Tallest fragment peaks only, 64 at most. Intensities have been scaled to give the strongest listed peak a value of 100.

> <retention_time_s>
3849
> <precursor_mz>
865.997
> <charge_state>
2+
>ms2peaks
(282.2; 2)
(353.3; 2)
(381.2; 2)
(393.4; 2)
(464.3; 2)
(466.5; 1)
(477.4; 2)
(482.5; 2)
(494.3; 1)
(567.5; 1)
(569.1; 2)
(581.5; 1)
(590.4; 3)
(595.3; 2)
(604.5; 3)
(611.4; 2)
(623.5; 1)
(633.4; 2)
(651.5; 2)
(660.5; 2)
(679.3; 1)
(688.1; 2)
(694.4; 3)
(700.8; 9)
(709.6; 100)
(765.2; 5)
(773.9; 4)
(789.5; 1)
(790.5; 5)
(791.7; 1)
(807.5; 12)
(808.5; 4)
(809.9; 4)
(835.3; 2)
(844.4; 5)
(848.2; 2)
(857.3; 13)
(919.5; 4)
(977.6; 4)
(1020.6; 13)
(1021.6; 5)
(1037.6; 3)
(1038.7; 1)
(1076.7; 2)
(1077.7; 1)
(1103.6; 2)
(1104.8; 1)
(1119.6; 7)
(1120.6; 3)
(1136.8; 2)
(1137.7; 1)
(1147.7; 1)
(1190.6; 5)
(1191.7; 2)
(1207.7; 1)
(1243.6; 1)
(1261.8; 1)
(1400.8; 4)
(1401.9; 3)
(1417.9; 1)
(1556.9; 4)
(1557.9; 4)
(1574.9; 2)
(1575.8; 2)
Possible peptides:
1. LAEPLAVTESLLYRR | 99%
Molecular formula: C78H131N21O23
Calculated monoisotopic mass: 1729.9727 Da
Bond coverage: 8 of 14
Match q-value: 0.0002
Ion assignments:
| m/z | ion |
|---|---|
| 494.3 | y3 |
| 569.1 | y9^2+ |
| 590.4 | y4-NH3 |
| 595.3 | b6 |
| 604.5 | y10^2+ |
| 694.4 | b7 |
| 700.8 | y12-H2O^2+ or y12-NH3^2+ |
| 709.6 | y12^2+ |
| 773.9 | y13^2+ |
| 790.5 | y6-NH3 |
| 791.7 | y6-NH3 isotope |
| 807.5 | y6 |
| 808.5 | y6 isotope |
| 857.3 | parent-H2O^2+ |
| 919.5 | y7-NH3 |
| 1020.6 | y8-NH3 |
| 1021.6 | y8-NH3 isotope |
| 1037.6 | y8 |
| 1038.7 | y8 isotope |
| 1119.6 | y9-NH3 |
| 1120.6 | y9-NH3 isotope |
| 1190.6 | y10-NH3 |
| 1191.7 | y10-NH3 isotope |
| 1556.9 | b14 |
| 1557.9 | b14 isotope |

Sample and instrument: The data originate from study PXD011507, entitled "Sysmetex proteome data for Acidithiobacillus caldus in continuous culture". Organism: Acidithiobacillus caldus. Sample details: strain: DSM 8584; genome: GCF_000175575.2; setting: axenic continuous culture, 38 °C; medium: Mackintosh basal salt medium with 5 mM potassium tetrathionate, pH 2.0. Protein digestion was performed with trypsin. Fragmentation was carried out by CID, with LTQ Orbitrap Elite as the instrument. Low-resolution MS/MS; allow 0.5 m/z on fragment masses.